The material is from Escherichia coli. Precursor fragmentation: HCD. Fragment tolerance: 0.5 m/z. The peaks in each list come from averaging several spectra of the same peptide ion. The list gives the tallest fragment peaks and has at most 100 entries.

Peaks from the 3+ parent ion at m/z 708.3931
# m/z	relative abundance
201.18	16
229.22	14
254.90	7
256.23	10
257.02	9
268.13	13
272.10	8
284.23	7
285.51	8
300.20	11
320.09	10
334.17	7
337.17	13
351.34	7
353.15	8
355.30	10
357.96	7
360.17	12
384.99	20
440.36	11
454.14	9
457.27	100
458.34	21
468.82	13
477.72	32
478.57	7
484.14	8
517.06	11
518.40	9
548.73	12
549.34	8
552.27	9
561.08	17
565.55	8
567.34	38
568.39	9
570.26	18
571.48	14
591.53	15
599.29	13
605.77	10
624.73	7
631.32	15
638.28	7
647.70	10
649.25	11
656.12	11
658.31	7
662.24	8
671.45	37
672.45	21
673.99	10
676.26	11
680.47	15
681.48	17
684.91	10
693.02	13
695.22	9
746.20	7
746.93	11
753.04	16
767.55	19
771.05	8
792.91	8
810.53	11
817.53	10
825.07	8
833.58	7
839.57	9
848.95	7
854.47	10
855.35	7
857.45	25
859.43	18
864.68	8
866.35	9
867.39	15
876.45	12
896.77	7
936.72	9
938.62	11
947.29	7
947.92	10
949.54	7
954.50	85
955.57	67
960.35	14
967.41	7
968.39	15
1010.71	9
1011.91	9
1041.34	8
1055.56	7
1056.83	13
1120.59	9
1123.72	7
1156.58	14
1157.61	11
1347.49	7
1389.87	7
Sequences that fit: {"GPISLVIWTTTPWTLPANR": 0.99}
PTMs: none | Chemical formula: C100H155N25O26 | Matched intensity: 40% | Bonds covered: 12 of 18 | From protein: Isoleucine--tRNA ligase (ileS, P00956) | Order not fixed by the main ion series: G1-I3, L5-V6, W8-T9, A17-R19
Annotated peaks: 360.17 -> y3, 457.27 -> y4, 229.22 -> y4 2+, 570.26 -> y5, 671.45 -> y6, 857.45 -> y7, 954.50 -> y8, 477.72 -> y8 2+, 1055.56 -> y9, 1156.58 -> y10, 268.13 -> b3, 355.30 -> b4, 567.34 -> b6, 680.47 -> b7, 967.41 -> b9, 272.10 -> y2-NH3, 552.27 -> y5-H2O, 337.17 -> b4-H2O, 549.34 -> b6-H2O, 949.54 -> b9-H2O, 825.07 -> b15-H2O 2+, 458.34 -> y4 isotope, 568.39 -> b6 isotope, 672.45 -> y6 isotope, 1157.61 -> y10 isotope